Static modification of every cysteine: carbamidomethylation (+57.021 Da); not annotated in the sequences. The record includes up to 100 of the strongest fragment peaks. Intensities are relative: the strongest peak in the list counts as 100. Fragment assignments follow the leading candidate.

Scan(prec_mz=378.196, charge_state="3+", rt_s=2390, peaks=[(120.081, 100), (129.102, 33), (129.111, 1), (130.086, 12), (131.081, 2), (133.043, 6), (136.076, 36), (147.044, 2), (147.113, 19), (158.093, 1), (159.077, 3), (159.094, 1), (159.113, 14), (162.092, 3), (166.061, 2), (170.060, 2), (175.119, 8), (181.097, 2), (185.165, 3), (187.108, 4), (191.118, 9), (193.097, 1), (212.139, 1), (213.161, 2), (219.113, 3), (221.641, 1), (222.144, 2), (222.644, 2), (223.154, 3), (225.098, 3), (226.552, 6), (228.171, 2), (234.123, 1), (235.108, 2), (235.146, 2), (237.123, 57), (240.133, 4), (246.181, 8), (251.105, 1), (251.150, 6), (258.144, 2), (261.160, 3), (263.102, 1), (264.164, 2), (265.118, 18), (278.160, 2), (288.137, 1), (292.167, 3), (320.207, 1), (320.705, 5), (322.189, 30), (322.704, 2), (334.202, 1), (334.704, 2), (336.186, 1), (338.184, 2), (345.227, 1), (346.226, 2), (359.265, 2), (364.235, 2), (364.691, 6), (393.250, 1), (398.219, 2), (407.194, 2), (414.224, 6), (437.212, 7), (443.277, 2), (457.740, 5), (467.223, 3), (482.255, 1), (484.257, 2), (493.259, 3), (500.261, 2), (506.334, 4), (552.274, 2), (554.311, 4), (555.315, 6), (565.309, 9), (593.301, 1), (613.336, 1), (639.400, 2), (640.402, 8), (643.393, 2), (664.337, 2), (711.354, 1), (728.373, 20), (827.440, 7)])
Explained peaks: 175.12 (y1 +R), 322.19 (y2 +F), 437.21 (y3 +D), 565.31 (y4 +K), 728.37 (y5 +Y), 364.69 (y5++), 827.44 (y6 +V), 414.22 (y6++), 457.74 (y7++ +S), 493.26 (y8++ +A), 219.11 (b2 +FA), 158.09 (y1-NH3), 484.26 (y8-H2O++), 288.14 (b3-H2O), 191.12 (a2), 131.08 (int(AS-CO)), 159.08 (int(AS)), 159.11 (int(SV-CO)), 187.11 (int(SV)), 235.11 (int(DF-CO)), 240.13 (int(ASV-H2O)), 258.14 (int(ASV)), 263.10 (int(DF)), 292.17 (int(YK)), 407.19 (int(YKD)), 120.08 (imm F), 136.08 (imm Y)
Peptide: FASVYKDFR 0.99
Modified residues: none
Chemical formula: C54H77N13O14
Matched intensity: 52%
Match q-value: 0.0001
Source protein: Transcriptional repressor NrdR (nrdR, H9UDE9)
Residues: 127-135
Measured neutral mass: 1131.566 Da
Order not shown by the fragments: none

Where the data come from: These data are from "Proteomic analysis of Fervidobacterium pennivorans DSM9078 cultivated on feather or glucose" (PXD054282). Sample species: Fervidobacterium pennivorans DSM 9078. Recorded for this sample: strain: DSM 9078; genome: CP003260. The proteins were cleaved with trypsin. Data acquired on Orbitrap Exploris 480.